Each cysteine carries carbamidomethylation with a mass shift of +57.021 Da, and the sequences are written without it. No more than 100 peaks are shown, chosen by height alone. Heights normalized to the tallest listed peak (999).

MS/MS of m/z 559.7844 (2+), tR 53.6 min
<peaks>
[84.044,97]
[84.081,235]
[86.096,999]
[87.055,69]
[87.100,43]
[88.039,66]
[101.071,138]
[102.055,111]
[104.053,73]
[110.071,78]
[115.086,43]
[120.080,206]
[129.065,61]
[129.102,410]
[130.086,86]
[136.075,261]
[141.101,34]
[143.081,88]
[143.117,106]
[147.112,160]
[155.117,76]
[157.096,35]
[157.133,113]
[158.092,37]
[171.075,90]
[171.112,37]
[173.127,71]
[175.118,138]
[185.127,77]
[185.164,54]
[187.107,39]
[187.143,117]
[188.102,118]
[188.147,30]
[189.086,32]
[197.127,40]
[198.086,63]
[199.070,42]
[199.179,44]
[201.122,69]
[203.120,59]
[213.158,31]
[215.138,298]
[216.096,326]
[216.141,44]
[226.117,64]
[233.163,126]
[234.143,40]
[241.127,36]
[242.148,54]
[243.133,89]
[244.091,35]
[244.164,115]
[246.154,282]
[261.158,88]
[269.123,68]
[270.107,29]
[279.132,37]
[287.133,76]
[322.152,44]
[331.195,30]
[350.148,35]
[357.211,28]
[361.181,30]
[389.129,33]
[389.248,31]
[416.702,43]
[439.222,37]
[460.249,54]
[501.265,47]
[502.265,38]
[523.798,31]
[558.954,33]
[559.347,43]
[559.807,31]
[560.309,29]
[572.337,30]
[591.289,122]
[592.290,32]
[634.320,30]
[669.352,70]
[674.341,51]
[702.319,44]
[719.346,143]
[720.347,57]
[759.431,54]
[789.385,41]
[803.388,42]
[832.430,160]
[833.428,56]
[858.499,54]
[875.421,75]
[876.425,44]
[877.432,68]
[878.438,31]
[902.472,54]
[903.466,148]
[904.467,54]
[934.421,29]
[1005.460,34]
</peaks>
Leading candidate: NTALQMVDAR [99%]
Modifications: none | Error: -0.7 ppm | Share of listed intensity explained: 41% | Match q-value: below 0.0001 | Order taken from the database: N1-T2
Annotated peaks: 175.118 (y_1 +R) | 246.154 (y_2 +A) | 361.181 (y_3 +D) | 460.249 (y_4 +V) | 591.289 (y_5 +M) | 719.346 (y_6 +Q) | 832.430 (y_7 +L) | 903.466 (y_8 +A) | 216.096 (b_2 +NT) | 287.133 (b_3 +A) | 158.092 (y_1-NH3) | 702.319 (y_6-NH3) | 198.086 (b_2-H2O) | 199.070 (b_2-NH3) | 269.123 (b_3-H2O) | 270.107 (b_3-NH3) | 87.055 (a_1) | 188.102 (a_2) | 84.044 (Imm-Q-NH3) | 86.096 (Imm-L/I) | 88.039 (Imm-D) | 101.071 (Imm-Q) | 104.053 (Imm-M) | 87.100 (Imm-L/I isotope) | 592.290 (y_5 isotope) | 720.347 (y_6 isotope) | 833.428 (y_7 isotope) | 904.467 (y_8 isotope)

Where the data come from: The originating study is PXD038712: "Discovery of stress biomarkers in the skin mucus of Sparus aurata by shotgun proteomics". The origin of the sample is Sparus aurata. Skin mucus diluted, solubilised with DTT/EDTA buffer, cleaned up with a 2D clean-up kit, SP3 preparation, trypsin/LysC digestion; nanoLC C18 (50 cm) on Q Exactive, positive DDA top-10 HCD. Conditions of this sample: material: skin mucus; treatment: repeated net-handling. Proteins were cut into peptides with trypsin. The instrument in this experiment was Q Exactive.